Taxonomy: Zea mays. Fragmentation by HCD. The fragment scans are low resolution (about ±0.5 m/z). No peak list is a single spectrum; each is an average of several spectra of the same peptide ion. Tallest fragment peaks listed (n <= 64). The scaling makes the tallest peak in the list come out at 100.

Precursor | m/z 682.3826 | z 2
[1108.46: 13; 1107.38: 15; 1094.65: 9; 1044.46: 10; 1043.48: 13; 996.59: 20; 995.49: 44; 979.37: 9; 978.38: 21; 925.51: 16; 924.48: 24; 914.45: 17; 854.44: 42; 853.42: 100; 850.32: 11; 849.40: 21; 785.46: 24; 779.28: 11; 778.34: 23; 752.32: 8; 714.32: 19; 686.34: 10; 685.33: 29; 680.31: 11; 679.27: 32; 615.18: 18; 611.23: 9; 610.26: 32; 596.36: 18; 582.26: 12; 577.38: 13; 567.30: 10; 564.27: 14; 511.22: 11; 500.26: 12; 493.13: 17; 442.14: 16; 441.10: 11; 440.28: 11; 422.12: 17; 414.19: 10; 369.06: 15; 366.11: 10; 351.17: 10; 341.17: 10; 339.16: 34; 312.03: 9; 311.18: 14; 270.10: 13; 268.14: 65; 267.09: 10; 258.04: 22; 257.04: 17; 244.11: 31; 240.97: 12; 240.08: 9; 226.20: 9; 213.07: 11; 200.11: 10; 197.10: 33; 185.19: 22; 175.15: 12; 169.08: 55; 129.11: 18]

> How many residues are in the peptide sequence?
Number of residues: 15.

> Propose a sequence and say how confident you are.
TAPVAAPAPSTGVPK - confident

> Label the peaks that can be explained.
ion	m/z
y2	244.11
y7	685.33
y9	853.42
y10	924.48
y11	995.49
y12	1094.65
y13^2	596.36
b3	270.10
b4	369.06
b5	440.28
b6	511.22
b8	679.27
y1-H2O	129.11
y2-H2O	226.20
b4-H2O	351.17
b5-H2O	422.12
b6-H2O	493.13
a4	341.17
b8 iso1	680.31
y7 iso1	686.34
y9 iso1	854.44
y10 iso1	925.51
y11 iso1	996.59

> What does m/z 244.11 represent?
The ion at m/z 244.11 is y2, corresponding to the last 2 residues (PK), charge 1+.

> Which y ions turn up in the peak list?
y2, y7, y9, y10, y11, y12 and y13.